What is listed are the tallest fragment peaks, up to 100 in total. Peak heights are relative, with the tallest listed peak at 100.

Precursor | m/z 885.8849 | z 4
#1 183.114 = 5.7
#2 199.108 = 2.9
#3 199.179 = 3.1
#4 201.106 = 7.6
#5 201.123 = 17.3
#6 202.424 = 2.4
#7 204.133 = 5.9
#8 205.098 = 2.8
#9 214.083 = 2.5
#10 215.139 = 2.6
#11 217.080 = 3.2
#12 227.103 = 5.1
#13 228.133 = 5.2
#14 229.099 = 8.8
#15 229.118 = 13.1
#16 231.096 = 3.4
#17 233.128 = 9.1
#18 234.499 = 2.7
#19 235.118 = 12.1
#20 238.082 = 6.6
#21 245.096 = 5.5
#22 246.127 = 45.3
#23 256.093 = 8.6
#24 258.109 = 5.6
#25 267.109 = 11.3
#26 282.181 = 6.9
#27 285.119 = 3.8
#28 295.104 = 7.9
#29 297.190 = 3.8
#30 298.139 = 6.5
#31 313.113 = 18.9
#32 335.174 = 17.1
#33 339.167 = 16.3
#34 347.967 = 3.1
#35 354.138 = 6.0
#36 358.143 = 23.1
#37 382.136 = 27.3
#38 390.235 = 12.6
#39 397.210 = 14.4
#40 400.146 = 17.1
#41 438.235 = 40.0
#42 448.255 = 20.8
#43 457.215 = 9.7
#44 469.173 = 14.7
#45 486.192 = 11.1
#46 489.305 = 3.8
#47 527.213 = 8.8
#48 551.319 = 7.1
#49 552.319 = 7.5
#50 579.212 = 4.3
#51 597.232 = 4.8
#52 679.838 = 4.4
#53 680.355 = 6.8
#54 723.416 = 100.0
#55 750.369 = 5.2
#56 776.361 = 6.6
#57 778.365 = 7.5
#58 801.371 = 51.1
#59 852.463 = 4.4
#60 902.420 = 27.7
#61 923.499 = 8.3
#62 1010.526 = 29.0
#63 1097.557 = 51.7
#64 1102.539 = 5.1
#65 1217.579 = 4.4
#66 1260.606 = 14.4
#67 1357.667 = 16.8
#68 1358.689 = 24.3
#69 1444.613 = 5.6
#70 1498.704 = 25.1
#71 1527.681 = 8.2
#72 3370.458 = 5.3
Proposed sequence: (pyro)-QGSGSSQPMEVQEGYGFGSGDDPYSSAEPHVSGVK (90%)
Modifications: cyclisation to pyroglutamate on the N-terminus | Formula: C150H218N40O58S | Monoisotopic mass: 3539.5059 Da | Error: +1.3 ppm | Explained intensity: 43% | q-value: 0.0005 | From protein: Transcription intermediary factor 1-beta (TRIM28, Q13263) | Observed mass: 3539.510 Da
Fragment ions:
| m/z | ion |
|---|---|
| 723.42 | y7 |
| 1097.56 | y11 |
| 1010.53 | y10 |
| 382.14 | b5-18 |
| 358.14 | int. PME |
| 313.11 | b4 |
| 400.15 | b5 |
| 1357.67 | y13 |
| 469.17 | b6-18 |
| 1260.61 | y12 |
| 390.24 | y4 |
| 457.22 | int. PMEV |
| 256.09 | b3 |
| 923.50 | y9 |
| 1527.68 | y29(2+) |
| 295.10 | b4-18 |
| 238.08 | b3-18 |
| 298.14 | int. AEP |
| 597.23 | b7-18 |
| 852.46 | y8 |
| 285.12 | a4 |
| 489.31 | y5 |

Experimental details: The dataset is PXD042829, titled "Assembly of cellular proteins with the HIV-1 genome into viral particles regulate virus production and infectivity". Organism(s): Homo sapiens. The sample: strain: SupT1; material: whole-cell lysate; dataset: whole-cell proteome. Protease: trypsin. Spectra from Q Exactive. Charge deconvolution was applied to those fragments whose charge was readable.